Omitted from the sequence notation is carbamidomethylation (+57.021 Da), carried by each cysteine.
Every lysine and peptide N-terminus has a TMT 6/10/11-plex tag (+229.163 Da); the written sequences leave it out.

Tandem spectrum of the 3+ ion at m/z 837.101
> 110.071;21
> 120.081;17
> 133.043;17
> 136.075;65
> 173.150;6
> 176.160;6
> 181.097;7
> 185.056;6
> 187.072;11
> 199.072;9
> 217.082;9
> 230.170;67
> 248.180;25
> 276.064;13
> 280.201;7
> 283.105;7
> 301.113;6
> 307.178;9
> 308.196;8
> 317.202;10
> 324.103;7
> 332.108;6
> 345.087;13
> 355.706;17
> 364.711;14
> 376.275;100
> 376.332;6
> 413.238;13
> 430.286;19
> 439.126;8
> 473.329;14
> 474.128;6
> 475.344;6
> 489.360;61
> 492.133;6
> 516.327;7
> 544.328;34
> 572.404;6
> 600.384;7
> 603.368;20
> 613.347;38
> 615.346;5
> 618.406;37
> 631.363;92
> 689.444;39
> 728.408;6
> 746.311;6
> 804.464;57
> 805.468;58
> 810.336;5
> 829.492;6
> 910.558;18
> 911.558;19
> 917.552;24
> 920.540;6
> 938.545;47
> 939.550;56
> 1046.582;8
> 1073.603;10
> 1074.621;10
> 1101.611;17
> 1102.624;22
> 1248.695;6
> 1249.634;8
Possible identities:
1. SINSPPLYCDSEIDAELK - 99%
PTMs: only the fixed ones
Calculated monoisotopic mass: 2508.2824 Da
Precursor neutral mass: 2508.281 Da
Peptide ends: one end was not made by the enzyme
Residues whose order the peaks leave open: P6-L7, C9-S11
Peaks accounted for:
133.04 immonium C(cam)
136.08 immonium Y
187.07 internal DA
199.07 internal SE-H2O
217.08 internal SE
230.17 intact tag
276.06 internal CD
308.20 internal PPL
317.20 b1
324.10 internal YC
332.11 internal DSE
376.28 y1
430.29 b2
439.13 internal YCD
489.36 y2
516.33 a3
544.33 b3
600.38 y3-H2O
603.37 a4
613.35 b4-H2O
618.41 y3
631.36 b4
689.44 y4
728.41 b5
746.31 internal PPLYCD
804.46 y5
805.47 y5 isotope
910.56 a7
911.56 a7 isotope
917.55 y6
920.54 b7-H2O
938.55 b7
939.55 b7 isotope
1046.58 y7
1101.61 b8
1102.62 b8 isotope

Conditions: The material is from Homo sapiens. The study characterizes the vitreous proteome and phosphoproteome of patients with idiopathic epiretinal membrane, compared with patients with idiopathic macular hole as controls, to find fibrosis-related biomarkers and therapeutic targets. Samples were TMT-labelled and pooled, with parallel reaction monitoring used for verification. Proteins were digested with trypsin. Fragmentation: HCD; instrument: Orbitrap Exploris 480.